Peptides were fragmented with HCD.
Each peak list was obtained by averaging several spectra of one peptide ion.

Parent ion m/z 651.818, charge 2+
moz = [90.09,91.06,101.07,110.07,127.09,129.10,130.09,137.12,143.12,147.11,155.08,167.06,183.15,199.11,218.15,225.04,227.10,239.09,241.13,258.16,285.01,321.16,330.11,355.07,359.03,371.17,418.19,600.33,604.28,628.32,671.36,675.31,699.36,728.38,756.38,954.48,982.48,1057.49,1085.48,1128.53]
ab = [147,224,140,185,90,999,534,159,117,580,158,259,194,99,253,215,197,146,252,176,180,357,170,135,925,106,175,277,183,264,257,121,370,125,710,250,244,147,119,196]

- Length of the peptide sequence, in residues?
  It contains 12 residues.

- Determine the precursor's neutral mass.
  Evaluating 2 × (m/z − 1.00728) gives 1301.621 Da.

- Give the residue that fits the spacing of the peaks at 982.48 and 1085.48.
  The residue mass of cysteine (C) is 103.01, which matches the gap of 103.00.

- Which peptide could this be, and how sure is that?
  TRC[+57.0215]PIAGPECAK, probability 99%

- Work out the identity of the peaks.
  129.10 -> y1-H2O; 756.38 -> b7; 147.11 -> y1; 130.09 -> y1-NH3; 699.36 -> b6; 321.16 -> y3; 600.33 -> a5; 628.32 -> b5; 671.36 -> a6; 218.15 -> y2; 241.13 -> b2-NH3; 954.48 -> a9; 982.48 -> b9; 227.10 -> int PE; 604.28 -> y6; 258.16 -> b2; 418.19 -> b3; 330.11 -> int PEC; 155.08 -> int GP; 1057.49 -> a10; 728.38 -> a7; 675.31 -> y7; 1085.48 -> b10; 371.17 -> int C[+57.0215]PI; 199.11 -> int PE-CO; 127.09 -> int GP-CO

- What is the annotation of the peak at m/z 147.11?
  The ion at m/z 147.11 is y1, corresponding to the last residue (K), charge 1+.

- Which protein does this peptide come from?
  Oligopeptide transport ATP-binding protein OppF (oppF, P77737), residues 302 to 313.